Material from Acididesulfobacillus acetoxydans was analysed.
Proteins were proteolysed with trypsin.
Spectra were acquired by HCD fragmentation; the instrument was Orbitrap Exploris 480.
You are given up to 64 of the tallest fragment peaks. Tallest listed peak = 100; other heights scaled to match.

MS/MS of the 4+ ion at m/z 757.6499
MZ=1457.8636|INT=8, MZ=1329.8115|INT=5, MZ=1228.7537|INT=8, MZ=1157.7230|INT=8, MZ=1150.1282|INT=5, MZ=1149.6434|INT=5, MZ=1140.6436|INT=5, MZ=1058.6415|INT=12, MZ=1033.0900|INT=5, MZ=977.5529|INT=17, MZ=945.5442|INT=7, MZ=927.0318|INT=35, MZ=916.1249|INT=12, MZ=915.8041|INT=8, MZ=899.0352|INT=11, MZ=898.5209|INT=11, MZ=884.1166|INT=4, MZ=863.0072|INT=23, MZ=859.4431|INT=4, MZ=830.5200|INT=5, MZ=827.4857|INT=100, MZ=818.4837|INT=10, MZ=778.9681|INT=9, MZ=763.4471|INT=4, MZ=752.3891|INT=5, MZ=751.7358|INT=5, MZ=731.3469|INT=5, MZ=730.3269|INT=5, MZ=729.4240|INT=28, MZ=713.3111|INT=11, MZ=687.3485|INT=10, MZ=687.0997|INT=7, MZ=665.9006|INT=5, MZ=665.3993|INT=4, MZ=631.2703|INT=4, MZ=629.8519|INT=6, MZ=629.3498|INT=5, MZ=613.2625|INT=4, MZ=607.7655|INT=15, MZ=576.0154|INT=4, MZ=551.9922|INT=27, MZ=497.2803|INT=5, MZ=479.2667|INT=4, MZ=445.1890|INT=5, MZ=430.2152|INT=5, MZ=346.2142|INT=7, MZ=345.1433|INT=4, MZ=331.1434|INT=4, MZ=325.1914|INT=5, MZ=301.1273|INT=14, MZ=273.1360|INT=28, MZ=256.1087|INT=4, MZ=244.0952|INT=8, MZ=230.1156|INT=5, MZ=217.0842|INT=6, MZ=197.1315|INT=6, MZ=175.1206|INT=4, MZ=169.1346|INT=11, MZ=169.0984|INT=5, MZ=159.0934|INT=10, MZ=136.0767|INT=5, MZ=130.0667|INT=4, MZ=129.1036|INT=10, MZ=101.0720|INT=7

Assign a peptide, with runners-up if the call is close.
NWGSWVTDQTGAAPVGATAVIDDKLKAQK
Confidence: 0.99

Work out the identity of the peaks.
346.21 = y3 | 830.52 = y7 | 945.54 = y8 | 1058.64 = y9 | 1228.75 = y11 | 665.40 = y12 2+ | 1457.86 = y14 | 729.42 = y14 2+ | 778.97 = y15 2+ | 827.49 = y16 2+ | 551.99 = y16 3+ | 863.01 = y17 2+ | 898.52 = y18 2+ | 927.03 = y19 2+ | 977.55 = y20 2+ | 1149.64 = y23 2+ | 301.13 = b2 | 445.19 = b4 | 631.27 = b5 | 730.33 = b6 | 129.10 = y1-H2O | 1140.64 = y10-NH3 | 818.48 = y16-H2O 2+ | 1033.09 = y21-NH3 2+ | 613.26 = b5-H2O | 713.31 = b6-NH3 | 273.14 = a2 | 169.10 = int(AP) | 169.13 = int(PV-CO) | 197.13 = int(PV) | 217.08 = int(TD) | 230.12 = int(QT) | 244.10 = int(DQ) | 325.19 = int(APVG) | 331.14 = int(WGS) | 345.14 = int(TDQ) | 430.22 = int(GSWV) | 101.07 = Q immonium | 159.09 = W immonium | 665.90 = y12 2+ M+1

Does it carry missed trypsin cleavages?
Total missed: 2 (after K24 and K26).

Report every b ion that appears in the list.
b2, b4, b5 and b6.

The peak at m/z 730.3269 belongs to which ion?
The signal at m/z 730.3269 is annotated b6: the first 6 residues (NWGSWV), charge 1+.